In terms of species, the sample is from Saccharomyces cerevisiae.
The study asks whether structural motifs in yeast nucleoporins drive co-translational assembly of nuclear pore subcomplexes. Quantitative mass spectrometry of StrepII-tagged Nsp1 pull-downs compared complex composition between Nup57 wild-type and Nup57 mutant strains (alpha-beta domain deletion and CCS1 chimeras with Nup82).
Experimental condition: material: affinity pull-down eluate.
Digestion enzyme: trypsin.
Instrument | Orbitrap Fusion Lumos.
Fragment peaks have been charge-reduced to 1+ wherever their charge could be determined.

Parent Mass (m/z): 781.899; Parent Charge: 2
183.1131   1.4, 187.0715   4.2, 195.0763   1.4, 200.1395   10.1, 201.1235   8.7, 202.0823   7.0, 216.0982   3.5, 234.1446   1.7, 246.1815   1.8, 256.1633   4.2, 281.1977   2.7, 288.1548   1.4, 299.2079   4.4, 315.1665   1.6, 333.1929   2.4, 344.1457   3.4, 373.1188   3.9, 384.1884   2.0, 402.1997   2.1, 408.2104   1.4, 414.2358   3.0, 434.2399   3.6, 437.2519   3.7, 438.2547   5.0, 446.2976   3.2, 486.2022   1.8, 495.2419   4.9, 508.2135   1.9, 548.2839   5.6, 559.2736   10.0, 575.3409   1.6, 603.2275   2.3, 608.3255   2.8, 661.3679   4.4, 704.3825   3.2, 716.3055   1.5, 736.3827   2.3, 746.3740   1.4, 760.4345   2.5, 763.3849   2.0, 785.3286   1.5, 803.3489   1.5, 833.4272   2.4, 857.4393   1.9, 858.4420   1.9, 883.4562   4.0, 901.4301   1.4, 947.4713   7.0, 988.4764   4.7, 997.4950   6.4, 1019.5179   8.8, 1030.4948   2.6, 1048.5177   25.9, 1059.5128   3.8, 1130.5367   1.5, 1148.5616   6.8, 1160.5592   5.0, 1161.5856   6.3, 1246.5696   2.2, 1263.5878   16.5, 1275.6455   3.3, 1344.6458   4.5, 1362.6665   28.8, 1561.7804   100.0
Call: TVSNITNEEESIVK, probability 99%
Calculated monoisotopic mass: 1561.7835 Da; Explained intensity: 26%; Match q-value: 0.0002; Source protein: SMY2 homolog 2 (SYH1, Q02875); Protein positions: 345-358
Marked peaks: y2 = 246.1815 | y4 = 446.2976 | y5 = 575.3409 | y6 = 704.3825 | y7 = 833.4272 | y8 = 947.4713 | y9 = 1048.5177 | y11 = 1275.6455 | y12 = 1362.6665 | b2 = 201.1235 | b3 = 288.1548 | b4 = 402.1997 | y7-H2O^2 = 408.2104 | b2-H2O = 183.1131 | b4-H2O = 384.1884 | SNI internal = 315.1665 | VSNI internal = 414.2358